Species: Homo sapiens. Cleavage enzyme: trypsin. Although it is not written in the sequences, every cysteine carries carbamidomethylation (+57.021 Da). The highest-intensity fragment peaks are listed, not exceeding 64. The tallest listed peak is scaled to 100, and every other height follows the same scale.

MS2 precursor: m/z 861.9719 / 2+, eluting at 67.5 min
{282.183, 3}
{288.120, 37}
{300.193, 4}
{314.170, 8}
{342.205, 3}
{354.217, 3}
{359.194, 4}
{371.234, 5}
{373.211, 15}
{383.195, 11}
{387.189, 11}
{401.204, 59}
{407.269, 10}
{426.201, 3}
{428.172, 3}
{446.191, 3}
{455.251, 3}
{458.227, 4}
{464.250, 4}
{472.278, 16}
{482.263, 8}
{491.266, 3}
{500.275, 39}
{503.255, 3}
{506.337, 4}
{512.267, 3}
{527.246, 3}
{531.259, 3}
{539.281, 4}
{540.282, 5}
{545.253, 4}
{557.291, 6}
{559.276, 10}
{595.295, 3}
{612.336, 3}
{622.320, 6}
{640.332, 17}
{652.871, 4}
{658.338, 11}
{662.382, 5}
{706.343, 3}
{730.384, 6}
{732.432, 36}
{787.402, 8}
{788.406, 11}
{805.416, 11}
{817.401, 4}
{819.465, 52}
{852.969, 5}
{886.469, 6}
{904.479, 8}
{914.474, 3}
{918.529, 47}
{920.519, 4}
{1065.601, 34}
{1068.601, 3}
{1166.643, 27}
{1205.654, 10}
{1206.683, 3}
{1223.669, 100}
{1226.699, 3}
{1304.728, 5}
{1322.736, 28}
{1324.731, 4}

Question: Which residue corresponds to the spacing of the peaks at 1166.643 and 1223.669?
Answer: A difference of 57.026 is observed; it matches glycine (G), residue mass 57.021.

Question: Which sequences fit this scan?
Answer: SAELVGTFVSPEVFLK, firm, 99%

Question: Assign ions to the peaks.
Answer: 407.269 y3 | 506.337 y4 | 732.432 y6 | 819.465 y7 | 918.529 y8 | 1065.601 y9 | 1166.643 y10 | 1223.669 y11 | 612.336 y11++ | 1322.736 y12 | 288.120 b3 | 401.204 b4 | 500.275 b5 | 557.291 b6 | 658.338 b7 | 805.416 b8 | 904.479 b9 | 1205.654 y11-H2O | 1304.728 y12-H2O | 652.871 y12-H2O++ | 383.195 b4-H2O | 482.263 b5-H2O | 539.281 b6-H2O | 640.332 b7-H2O | 787.402 b8-H2O | 886.469 b9-H2O | 373.211 a4 | 472.278 a5 | 852.969 p-H2O++ | 314.170 internal AEL | 342.205 internal ELV

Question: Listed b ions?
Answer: b3, b4, b5, b6, b7, b8 and b9.

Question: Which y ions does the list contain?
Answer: y3, y4, y6, y7, y8, y9, y10, y11 and y12.

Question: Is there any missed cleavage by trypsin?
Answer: Missed sites: 0.

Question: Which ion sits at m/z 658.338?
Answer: m/z 658.338 represents b7, namely the first 7 residues (SAELVGT), charge 1+.